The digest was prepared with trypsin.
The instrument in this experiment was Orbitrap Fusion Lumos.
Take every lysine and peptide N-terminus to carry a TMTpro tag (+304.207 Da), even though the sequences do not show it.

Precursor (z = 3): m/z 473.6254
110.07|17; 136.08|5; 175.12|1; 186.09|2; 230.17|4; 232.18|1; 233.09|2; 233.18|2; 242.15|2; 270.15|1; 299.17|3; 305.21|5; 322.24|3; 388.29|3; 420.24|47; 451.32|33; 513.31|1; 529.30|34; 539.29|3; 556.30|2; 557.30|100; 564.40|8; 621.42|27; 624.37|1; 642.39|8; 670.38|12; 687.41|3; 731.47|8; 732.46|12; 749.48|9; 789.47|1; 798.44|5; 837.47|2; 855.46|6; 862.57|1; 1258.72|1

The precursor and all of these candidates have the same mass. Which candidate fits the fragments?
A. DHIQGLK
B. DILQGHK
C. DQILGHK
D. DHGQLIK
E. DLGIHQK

Option: A; peptide: DHIQGLK.

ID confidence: high, 99%
Peaks accounted for: 110.07: immonium H, 186.09: int(QG), 242.15: int(IQ), 270.15: b2-H2O++, 299.17: int(IQG), 305.21: cleaved tag, 420.24: b1, 451.32: y1, 529.30: a2, 539.29: b2-H2O, 557.30: b2, 564.40: y2, 621.42: y3, 642.39: a3, 670.38: b3, 731.47: y4-H2O, 732.46: y4-NH3, 749.48: y4, 798.44: b4, 855.46: b5, 862.57: y5